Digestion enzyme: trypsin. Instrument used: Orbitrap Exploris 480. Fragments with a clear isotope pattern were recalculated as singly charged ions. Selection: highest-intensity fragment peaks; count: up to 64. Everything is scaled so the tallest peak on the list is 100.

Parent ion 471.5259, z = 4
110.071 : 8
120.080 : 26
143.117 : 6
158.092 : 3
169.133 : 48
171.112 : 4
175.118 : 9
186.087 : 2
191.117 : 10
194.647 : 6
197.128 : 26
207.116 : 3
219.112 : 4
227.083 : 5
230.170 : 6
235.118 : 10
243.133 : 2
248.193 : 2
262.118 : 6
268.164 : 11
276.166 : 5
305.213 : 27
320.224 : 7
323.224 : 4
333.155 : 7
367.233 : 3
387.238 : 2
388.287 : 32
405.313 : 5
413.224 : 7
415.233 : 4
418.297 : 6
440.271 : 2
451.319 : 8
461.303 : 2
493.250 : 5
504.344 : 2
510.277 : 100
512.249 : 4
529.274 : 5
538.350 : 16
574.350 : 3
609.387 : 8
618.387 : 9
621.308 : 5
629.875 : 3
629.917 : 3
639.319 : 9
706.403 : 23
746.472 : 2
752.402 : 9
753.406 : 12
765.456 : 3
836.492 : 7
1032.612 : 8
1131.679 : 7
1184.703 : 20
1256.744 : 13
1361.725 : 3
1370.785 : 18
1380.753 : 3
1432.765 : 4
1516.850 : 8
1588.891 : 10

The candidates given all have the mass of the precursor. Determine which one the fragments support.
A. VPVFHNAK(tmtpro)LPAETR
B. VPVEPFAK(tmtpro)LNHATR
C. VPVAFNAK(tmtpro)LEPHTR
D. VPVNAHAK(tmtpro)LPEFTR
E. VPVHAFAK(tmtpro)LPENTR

Answer: C
Matched b and y ions stand at 3 for A, 3 for B, 12 for C, 3 for D and 3 for E.

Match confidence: 99%
Fragment ions: 510.277 [y4], 169.133 [a2], 305.213 [cleaved tag], 197.128 [b2], 120.080 [imm(F)], 1184.703 [y7], 268.164 [int(PVA)], 235.118 [int(PH)], 191.117 [int(AF-CO)], 175.118 [y1], 639.319 [y5], 752.402 [y6], 618.387 [int(NAK(tmtpro))], 1516.850 [y10], 110.071 [imm(H)], 333.155 [int(AFN)], 413.224 [y3], 1131.679 [b8], 262.118 [int(FN)], 143.117 [int(VA-CO)], 529.274 [int(PVAFN)], 276.166 [y2], 621.308 [y5-H2O], 493.250 [y4-NH3], 219.112 [int(AF)], 415.233 [int(PVAF)], 171.112 [int(VA)], 367.233 [b4], 207.116 [y3++], 765.456 [int(FNAK(tmtpro))], 158.092 [y1-NH3], 186.087 [int(NA)], 504.344 [int(AK(tmtpro))], 243.133 [int(LE)], 746.472 [int(AK(tmtpro)LE)]